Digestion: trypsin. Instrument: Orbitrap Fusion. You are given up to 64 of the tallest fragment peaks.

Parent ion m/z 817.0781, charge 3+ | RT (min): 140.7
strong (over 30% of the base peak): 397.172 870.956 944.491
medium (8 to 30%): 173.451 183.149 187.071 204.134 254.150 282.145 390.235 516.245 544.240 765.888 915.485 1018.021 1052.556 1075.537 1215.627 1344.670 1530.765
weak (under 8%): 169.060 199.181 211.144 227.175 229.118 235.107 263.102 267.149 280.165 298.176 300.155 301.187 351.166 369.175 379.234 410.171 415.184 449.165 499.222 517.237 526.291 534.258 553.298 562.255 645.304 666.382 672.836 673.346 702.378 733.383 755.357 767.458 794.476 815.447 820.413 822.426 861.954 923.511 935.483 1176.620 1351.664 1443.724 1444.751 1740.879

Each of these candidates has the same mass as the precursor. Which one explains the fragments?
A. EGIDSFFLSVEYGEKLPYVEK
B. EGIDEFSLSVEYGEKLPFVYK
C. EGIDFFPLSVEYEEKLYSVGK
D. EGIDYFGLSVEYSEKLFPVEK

Answer: C
A count of matched b and y ions gives 5 for A, 5 for B, 22 for C and 5 for D.

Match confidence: 0.99
Fragment ions: b(2)-H2O at 169.060, int PL-CO at 183.149, b(2) at 187.071, y(2) at 204.134, int PL at 211.144, int ID at 229.118, int DF-CO at 235.107, int DF at 263.102, int PLS-H2O at 280.165, b(3)-H2O at 282.145, int PLS at 298.176, b(3) at 300.155, y(4) at 390.235, b(4)-H2O at 397.172, int DFF at 410.171, b(4) at 415.184, a(5) at 534.258, b(5)-H2O at 544.240, y(5) at 553.298, b(5) at 562.255, y(6) at 666.382, y(11)++ at 672.836, y(13)++ at 765.888, y(7) at 794.476, y(14)++ at 822.426, y(15)-H2O++ at 861.954, y(15)++ at 870.956, y(8) at 923.511, y(16)-H2O++ at 935.483, y(16)++ at 944.491, y(17)++ at 1018.021, y(9) at 1052.556, y(18)++ at 1075.537, y(10) at 1215.627, y(11) at 1344.670, y(12) at 1443.724, y(13) at 1530.765